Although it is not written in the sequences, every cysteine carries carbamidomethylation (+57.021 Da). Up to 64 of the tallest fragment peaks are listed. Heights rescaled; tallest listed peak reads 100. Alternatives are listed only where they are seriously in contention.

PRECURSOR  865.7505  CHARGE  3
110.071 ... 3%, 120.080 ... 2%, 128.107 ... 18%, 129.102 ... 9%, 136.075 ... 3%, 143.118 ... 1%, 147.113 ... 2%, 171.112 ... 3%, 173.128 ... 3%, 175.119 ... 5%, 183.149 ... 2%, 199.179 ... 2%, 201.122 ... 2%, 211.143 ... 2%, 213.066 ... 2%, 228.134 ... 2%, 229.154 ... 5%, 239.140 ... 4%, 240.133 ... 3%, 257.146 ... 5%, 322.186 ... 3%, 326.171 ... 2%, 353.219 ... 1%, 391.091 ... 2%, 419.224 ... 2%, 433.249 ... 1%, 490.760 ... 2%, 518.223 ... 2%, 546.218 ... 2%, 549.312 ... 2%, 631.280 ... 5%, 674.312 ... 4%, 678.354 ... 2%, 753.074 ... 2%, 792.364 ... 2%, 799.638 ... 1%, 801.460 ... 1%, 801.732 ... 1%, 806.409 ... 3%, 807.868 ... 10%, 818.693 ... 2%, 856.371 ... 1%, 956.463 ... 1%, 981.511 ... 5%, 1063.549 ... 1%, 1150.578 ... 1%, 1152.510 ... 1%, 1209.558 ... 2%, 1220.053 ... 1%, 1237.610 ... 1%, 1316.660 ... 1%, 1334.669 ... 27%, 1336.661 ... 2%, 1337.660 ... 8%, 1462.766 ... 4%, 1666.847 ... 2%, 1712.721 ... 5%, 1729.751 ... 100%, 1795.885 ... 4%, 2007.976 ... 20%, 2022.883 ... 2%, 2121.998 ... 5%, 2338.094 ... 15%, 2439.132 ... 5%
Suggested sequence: [Acetyl]-ITSENPDEGFKPSSGTVQELNFR picked at isotope +1, secure
PTMs: acetylation on the N-terminus
Molecular formula: C112H172N30O41
Share of listed intensity explained: 44%
Measured neutral mass: 2594.230 Da (M+1 peak)
Matched peaks:
175.119	y1 +R
322.186	y2 +F
549.312	y4 +LN
678.354	y5 +E
806.409	y6 +Q
1063.549	y9 +GTV
1150.578	y10 +S
1237.610	y11 +S
1334.669	y12 +P
1462.766	y13 +K
1666.847	y15 +GF
1795.885	y16 +E
2007.976	y18 +PD
2121.998	y19 +N
2338.094	y21 +SE
2439.132	y22 +T
1220.053	y22^2+
257.146	b2 +[Acetyl]-IT
1316.660	y12-H2O
239.140	b2-H2O
326.171	b3-H2O
128.107	a1
229.154	a2
173.128	int TV-CO
201.122	int TV
228.134	int VQ
546.218	int PDEGF
674.312	int PDEGFK
120.080	immonium F

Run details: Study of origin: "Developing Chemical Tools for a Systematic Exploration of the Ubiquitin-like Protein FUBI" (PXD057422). Biological source: Homo sapiens. Sample conditions: strain: HEK293T; material: cell lysate pulldown; extract: neutravidin affinity pulldown. Proteolysis was carried out with trypsin. MS instrument: Orbitrap Exploris 480. Charge deconvolution was applied to those fragments whose charge was readable.